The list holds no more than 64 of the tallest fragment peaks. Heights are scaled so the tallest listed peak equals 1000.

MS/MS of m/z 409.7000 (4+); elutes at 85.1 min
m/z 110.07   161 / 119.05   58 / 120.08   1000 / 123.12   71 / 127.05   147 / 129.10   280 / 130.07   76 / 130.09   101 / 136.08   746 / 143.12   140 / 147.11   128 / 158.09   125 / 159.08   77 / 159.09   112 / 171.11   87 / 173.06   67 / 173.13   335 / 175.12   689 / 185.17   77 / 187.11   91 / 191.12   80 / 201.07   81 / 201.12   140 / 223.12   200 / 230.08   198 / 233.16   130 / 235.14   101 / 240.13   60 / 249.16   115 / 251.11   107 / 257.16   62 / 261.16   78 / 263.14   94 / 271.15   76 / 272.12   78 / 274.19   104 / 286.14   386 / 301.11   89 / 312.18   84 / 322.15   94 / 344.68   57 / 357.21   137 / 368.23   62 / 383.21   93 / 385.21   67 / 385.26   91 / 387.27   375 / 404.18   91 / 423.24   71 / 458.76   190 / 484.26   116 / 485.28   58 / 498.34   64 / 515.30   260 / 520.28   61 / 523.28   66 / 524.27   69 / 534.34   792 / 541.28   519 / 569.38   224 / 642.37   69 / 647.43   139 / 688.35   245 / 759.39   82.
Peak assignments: 175.12: y1 +R; 312.18: y2 +H; 383.21: y3 +A; 484.26: y4 +T; 541.28: y5 +G; 271.15: y5++; 688.35: y6 +F; 344.68: y6++; 759.39: y7 +A; 171.11: b2 +LG; 286.14: b3 +D; 385.21: b4 +V; 158.09: y1-NH3; 523.28: y5-H2O; 143.12: a2; 357.21: a4; 159.08: internal GT; 173.06: internal GD; 235.14: internal VY-CO; 263.14: internal VY; 272.12: internal GDV; 110.07: immonium H; 120.08: immonium F; 136.08: immonium Y
Peptide: LGDVYVN[Deamidated]DAFGTAHR, probability 0.98
Molecular formula: C72H106N20O24
Mass error: +1.2 ppm
Share of listed intensity explained: 48%
Cleavages seen: 10 of 14
Stretches of unproven order: L1-G2, Y5-D8

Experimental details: Source species: Homo sapiens. The study profiles proteomes of primary human endothelial cells and fibroblasts activated with interleukin 1-beta, fractionated into secreted, cytoplasmic and nuclear proteins, to define cell type-specific inflammatory signatures. This dataset holds the cytoplasmic fraction of untreated (control) normal human dermal fibroblasts, with biological and technical replicates. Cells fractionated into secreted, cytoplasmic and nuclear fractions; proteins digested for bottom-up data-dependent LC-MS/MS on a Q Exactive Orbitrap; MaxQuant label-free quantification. The sample: material: primary fibroblasts; treatment: untreated control; extract: cytoplasmic fraction; method: LC-MS/MS data-dependent, Q Exactive, label-free. Enzyme: trypsin. MS2 fragmentation method: HCD.